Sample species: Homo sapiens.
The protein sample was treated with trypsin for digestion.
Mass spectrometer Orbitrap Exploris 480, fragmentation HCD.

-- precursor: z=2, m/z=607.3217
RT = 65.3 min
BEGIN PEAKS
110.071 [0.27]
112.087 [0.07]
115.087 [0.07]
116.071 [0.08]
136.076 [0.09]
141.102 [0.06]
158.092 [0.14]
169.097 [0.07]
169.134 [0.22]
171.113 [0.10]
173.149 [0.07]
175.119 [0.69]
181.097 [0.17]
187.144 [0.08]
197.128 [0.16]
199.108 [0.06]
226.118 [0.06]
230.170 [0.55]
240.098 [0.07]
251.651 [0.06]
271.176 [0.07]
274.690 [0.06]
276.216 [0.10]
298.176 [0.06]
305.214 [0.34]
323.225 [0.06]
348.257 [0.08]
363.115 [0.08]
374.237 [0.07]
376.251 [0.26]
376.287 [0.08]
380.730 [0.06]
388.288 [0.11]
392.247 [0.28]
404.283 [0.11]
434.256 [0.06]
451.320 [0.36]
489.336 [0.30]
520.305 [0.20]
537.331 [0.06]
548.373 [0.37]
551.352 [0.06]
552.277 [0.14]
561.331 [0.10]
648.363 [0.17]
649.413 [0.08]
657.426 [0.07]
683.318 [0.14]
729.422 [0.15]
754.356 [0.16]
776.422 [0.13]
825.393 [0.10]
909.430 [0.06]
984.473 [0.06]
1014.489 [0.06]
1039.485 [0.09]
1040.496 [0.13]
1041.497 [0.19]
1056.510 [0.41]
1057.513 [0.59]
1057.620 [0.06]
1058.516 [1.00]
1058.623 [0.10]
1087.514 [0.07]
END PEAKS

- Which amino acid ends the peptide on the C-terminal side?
  That is arginine (R).

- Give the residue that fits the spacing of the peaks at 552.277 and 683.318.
  It works out to 131.041, which fits methionine (M) (residue mass 131.040).

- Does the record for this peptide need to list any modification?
  Yes, it is modified: a TMTpro tag on the N-terminus and carbamidomethylation on C2.

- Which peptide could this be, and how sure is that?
  1. (tmtpro)-SC(cam)MAATLR (prob. 99%)

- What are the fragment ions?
  - R-NH3 immonium, 112.087
- y1-NH3, 158.092
- y1, 175.119
- y2-NH3, 271.176
- cleaved tag, 305.214
- b1, 392.247
- b2, 552.277
- b3, 683.318
- b4, 754.356
- b5, 825.393

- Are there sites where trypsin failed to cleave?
  It has none.